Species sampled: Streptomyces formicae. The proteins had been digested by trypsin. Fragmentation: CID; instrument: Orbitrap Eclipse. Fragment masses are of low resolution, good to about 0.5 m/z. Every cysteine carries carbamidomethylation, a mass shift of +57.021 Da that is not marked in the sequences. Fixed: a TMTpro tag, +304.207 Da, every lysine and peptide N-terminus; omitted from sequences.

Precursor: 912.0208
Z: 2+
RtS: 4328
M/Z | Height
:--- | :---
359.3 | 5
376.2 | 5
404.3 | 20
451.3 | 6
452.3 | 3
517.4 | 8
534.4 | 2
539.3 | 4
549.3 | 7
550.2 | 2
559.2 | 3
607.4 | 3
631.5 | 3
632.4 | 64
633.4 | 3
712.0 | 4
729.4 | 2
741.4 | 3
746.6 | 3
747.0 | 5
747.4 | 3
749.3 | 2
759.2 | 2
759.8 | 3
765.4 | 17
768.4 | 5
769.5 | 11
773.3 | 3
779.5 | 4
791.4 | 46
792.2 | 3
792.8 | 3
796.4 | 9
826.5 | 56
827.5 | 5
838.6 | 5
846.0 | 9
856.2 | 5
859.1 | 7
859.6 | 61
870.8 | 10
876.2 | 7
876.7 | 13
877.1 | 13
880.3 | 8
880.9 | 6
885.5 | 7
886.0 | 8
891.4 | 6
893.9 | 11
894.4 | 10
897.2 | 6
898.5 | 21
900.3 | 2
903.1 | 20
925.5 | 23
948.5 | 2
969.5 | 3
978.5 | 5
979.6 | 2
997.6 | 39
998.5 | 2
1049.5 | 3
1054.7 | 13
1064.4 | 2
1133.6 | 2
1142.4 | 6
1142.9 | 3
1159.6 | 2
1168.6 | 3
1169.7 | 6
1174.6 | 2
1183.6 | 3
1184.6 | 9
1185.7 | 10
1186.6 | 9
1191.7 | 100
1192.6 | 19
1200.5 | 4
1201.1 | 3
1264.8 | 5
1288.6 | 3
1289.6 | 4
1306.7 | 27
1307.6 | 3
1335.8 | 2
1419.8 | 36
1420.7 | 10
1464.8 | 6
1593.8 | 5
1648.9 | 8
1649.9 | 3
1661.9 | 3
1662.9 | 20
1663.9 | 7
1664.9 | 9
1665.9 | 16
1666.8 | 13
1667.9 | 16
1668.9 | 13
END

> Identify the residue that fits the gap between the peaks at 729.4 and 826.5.
The observed gap, 97.1, agrees with the residue mass of proline (P), 97.1.

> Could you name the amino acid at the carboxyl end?
That is arginine (R).

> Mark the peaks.
359.3: y3+ +AIR
559.2: y5+ +AE
729.4: y7+ +GI
826.5: y8+ +P
925.5: y9+ +V
1054.7: y10+ +E
1191.7: y11+ +H
1306.7: y12+ +D
1419.8: y13+ +I
404.3: b1+ +V
517.4: b2+ +I
632.4: b3+ +D
769.5: b4+ +H
898.5: b5+ +E
997.6: b6+ +V
1264.8: b9+ +PGI
1335.8: b10+ +A
1464.8: b11+ +E
1648.9: b13+ +AI
1174.6: y11-NH3+
1288.6: y12-H2O+
1289.6: y12-NH3+
1133.6: b8-H2O+
376.2: a1+
969.5: a6+
903.1: p-H2O++
633.4: b3+ isotope
827.5: y8+ isotope
998.5: b6+ isotope
1192.6: y11+ isotope
1307.6: y12+ isotope
1420.7: y13+ isotope
1649.9: b13+ isotope

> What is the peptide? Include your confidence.
VIDHEVPGIAEAIR
P(correct): 99%

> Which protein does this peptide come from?
Molybdenum cofactor biosynthesis protein MoaB (KY5_3380c, A0A291QA10), residues 87 to 100.

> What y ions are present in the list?
y3, y5, y7, y8, y9, y10, y11, y12 and y13.

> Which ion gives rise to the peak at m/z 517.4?
The ion b2+ accounts for m/z 517.4: the first 2 residues (VI), charge 1+.

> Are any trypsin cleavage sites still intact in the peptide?
The peptide contains none.